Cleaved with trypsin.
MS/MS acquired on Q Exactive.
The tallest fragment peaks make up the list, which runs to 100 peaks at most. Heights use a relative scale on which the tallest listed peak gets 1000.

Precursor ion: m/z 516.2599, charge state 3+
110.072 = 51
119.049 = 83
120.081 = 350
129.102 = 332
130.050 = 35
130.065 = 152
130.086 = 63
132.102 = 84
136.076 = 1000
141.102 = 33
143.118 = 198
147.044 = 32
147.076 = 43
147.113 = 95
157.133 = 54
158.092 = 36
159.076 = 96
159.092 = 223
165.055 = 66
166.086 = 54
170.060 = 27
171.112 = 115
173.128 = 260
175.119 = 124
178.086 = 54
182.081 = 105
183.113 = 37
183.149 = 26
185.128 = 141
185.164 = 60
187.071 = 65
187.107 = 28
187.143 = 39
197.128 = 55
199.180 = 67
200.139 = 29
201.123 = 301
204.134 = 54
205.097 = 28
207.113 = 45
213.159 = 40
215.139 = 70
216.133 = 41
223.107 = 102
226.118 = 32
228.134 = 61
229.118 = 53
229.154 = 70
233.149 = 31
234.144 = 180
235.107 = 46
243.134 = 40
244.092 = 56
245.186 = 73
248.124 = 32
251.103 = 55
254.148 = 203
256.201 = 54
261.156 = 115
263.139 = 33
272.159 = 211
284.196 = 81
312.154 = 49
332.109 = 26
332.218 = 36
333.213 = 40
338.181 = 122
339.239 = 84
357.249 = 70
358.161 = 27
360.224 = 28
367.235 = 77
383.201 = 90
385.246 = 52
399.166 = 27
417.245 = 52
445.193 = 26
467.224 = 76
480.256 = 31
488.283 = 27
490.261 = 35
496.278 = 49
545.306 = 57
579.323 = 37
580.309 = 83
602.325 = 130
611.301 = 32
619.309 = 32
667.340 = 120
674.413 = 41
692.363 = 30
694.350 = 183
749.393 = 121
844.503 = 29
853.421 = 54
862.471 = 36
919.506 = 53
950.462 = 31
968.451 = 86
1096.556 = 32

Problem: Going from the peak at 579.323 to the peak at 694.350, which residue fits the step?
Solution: The separation is 115.027, consistent with aspartate (D) at residue mass 115.027.

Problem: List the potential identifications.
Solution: YSSLKDELDYVSK 0.99

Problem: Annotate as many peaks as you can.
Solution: 147.113 y1, 234.144 y2, 333.213 y3, 496.278 y4, 611.301 y5, 853.421 y7, 968.451 y8, 1096.556 y9, 692.363 y12++, 251.103 b2, 579.323 b5, 694.350 b6, 129.102 y1-H2O, 130.086 y1-NH3, 216.133 y2-H2O, 950.462 y8-H2O, 223.107 a2, 358.161 int. DEL, 136.076 Y immonium
Another precursor seems to contribute: RPEPVDWSLEYR, 3+, precursor 516.26. Ions: 175.119 y1, 338.181 y2, 383.201 b3, 467.224 y3, 480.256 b4, 580.309 y4, 667.340 y5